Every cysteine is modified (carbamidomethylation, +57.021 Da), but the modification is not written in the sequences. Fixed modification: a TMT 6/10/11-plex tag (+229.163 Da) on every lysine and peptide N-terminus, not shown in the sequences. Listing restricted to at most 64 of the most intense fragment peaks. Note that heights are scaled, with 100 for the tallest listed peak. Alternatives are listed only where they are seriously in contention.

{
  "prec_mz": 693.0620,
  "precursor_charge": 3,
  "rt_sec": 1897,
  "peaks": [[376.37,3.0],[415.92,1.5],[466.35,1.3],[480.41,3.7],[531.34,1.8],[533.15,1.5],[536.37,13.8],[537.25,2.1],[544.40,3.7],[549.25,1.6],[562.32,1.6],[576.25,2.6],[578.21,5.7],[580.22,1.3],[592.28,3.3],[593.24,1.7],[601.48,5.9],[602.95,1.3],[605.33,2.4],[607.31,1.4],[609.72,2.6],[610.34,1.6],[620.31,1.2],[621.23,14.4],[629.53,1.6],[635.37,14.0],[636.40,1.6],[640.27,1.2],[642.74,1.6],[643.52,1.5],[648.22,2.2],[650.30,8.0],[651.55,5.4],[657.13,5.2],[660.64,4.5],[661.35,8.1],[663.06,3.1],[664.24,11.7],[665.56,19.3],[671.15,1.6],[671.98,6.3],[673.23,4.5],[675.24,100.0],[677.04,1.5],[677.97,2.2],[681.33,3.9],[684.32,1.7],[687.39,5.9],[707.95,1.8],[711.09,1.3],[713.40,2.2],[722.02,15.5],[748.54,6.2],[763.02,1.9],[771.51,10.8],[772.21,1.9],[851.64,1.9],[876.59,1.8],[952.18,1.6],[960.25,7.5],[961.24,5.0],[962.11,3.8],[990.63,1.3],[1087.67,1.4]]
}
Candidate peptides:
* KNEEQNQLVCK: confident, 99%
PTMs: only the fixed ones; Calculated mass: 2076.1606 Da; Precursor mass error: +1.7 ppm; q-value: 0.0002; Order not fixed by the main ion series: K1-E4
Interpreted peaks:
376.37	y1 +K
536.37	y2 +C
635.37	y3 +V
748.54	y4 +L
480.41	b4^2
544.40	b5^2 +Q
601.48	b6^2 +N
665.56	b7^2 +Q
722.02	b8^2 +L
771.51	b9^2 +V
537.25	y2 13C
636.40	y3 13C

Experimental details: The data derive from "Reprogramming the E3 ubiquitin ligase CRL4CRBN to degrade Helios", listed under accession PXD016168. Origin (species): Homo sapiens. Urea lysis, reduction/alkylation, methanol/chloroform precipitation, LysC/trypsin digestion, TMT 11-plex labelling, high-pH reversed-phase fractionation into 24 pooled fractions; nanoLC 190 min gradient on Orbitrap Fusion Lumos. The sample: run type: fraction series; strain: Jurkat; material: cells; health: T-cell acute lymphoblastic leukemia cell line; time: 4 hours; tmt channels: vehicle (DMSO) x3, ALV1 1 µM, ALV2 1 µM; fraction: 22. The digestion used trypsin. Instrument = Orbitrap Fusion Lumos; fragmentation = CID. Fragment masses are of low resolution, good to about 0.5 m/z.